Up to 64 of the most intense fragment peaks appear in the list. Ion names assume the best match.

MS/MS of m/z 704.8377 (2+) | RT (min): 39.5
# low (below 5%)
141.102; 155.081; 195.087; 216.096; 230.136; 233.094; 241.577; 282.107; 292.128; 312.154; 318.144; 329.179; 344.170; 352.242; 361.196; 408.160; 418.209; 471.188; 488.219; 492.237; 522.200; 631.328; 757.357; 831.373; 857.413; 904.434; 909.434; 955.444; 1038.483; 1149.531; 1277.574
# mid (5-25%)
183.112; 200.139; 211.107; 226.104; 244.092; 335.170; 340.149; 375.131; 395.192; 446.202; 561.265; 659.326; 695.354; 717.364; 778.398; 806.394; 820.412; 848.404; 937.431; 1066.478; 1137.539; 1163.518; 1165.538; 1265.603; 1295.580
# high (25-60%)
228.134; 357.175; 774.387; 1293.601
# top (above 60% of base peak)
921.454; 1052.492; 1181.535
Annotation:
| m/z | ion |
|---|---|
| 561.265 | y5 |
| 717.364 | y6 |
| 774.387 | y7 |
| 921.454 | y8 |
| 1052.492 | y9 |
| 1181.535 | y10 |
| 1295.580 | y11 |
| 228.134 | b2 |
| 357.175 | b3 |
| 488.219 | b4 |
| 848.404 | b7 |
| 1165.538 | b10 |
| 1293.601 | b11 |
| 446.202 | y4-H2O |
| 757.357 | y7-NH3 |
| 904.434 | y8-NH3 |
| 1163.518 | y10-H2O |
| 1277.574 | y11-H2O |
| 211.107 | b2-NH3 |
| 340.149 | b3-NH3 |
| 471.188 | b4-NH3 |
| 831.373 | b7-NH3 |
| 200.139 | a2 |
| 329.179 | a3 |
| 820.412 | a7 |
| 1137.539 | a10 |
| 1265.603 | a11 |
| 155.081 | int PG |
| 216.096 | int NE-CO |
| 244.092 | int NE |
| 292.128 | int YQ |
| 318.144 | int PGY |
| 361.196 | int FGR |
| 375.131 | int NEM |
| 408.160 | int EMF |
| 492.237 | int MFGR |
| 522.200 | int NEMF |
Candidates:
#1 INEMFGRPGYQP (confidence 99%)
Modified residues: none
Protein match: Alpha,alpha-trehalose-phosphate synthase [UDP-forming] 5 (TPS5, O23617)
Residues: 400-411
Species: Arabidopsis thaliana
Measured neutral mass: 1407.661 Da
Order not fixed by the main ion series: P8-Y10

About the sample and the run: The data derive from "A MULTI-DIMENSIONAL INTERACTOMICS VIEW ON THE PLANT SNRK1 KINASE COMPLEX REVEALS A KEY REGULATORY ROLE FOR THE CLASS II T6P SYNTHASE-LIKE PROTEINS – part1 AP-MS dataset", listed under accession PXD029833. The sample derives from Arabidopsis thaliana. The proteins were cleaved with trypsin.